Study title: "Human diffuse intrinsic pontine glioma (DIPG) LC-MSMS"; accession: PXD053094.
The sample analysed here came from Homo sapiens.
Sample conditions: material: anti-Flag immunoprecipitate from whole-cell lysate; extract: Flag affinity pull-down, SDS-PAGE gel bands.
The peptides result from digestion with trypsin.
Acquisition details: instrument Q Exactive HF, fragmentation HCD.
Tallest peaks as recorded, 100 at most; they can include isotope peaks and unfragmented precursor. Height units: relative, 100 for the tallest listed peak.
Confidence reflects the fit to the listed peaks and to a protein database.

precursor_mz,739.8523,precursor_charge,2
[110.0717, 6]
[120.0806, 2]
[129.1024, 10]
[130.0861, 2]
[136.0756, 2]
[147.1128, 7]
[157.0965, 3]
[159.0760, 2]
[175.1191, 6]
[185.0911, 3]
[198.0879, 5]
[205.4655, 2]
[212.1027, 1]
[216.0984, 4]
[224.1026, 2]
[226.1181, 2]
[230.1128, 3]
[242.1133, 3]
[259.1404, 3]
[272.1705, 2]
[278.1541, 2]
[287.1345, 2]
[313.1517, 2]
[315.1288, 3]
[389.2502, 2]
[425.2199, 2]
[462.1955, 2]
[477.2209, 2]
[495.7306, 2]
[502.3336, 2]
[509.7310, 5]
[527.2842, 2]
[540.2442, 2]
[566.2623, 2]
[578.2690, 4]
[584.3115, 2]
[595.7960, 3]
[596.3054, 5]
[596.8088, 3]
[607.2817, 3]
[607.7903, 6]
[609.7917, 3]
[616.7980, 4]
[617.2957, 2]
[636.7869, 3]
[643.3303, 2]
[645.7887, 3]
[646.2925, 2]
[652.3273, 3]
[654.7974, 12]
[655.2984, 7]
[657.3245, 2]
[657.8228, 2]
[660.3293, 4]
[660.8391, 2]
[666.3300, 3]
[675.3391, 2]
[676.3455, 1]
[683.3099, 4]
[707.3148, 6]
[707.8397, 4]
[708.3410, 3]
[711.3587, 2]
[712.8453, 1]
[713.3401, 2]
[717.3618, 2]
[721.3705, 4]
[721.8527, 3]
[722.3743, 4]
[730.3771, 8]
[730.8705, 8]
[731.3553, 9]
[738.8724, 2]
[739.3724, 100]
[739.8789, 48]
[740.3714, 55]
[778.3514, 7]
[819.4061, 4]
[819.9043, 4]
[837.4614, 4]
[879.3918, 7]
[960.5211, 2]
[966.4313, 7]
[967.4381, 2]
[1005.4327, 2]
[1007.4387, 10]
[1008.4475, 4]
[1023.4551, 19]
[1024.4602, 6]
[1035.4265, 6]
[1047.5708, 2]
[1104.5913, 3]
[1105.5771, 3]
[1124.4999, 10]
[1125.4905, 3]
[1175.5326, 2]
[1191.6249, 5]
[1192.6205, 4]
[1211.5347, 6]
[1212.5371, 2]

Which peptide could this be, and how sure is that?
LGPSTGSTAETQC[Propionamide]R
Posterior probability: 99%
Lower-ranked matches: none close

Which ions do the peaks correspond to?
175.1191: y1+, 224.1026: int. GPS-H2O, 242.1133: int. GPS, 477.2209: y3+, 578.2690: y4+, 645.7887: y12-H2O++, 646.2925: y12-H2O++ isotope, 654.7974: y12++, 655.2984: y12++ isotope, 683.3099: y13++, 707.3148: y5+, 778.3514: y6+, 879.3918: y7+, 966.4313: y8+, 967.4381: y8+ isotope, 1023.4551: y9+, 1024.4602: y9+ isotope, 1124.4999: y10+, 1211.5347: y11+, 1212.5371: y11+ isotope

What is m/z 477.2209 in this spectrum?
Peak at m/z 477.2209, assigned y3+: the last 3 residues (QCR), charge 1+.

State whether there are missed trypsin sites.
None.

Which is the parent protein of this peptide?
Zinc finger CCCH domain-containing protein 13 (ZC3H13, Q5T200), residues 30 to 43.

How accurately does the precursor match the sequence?
Calculated m/z 739.8488 implies an error of +4.7 ppm.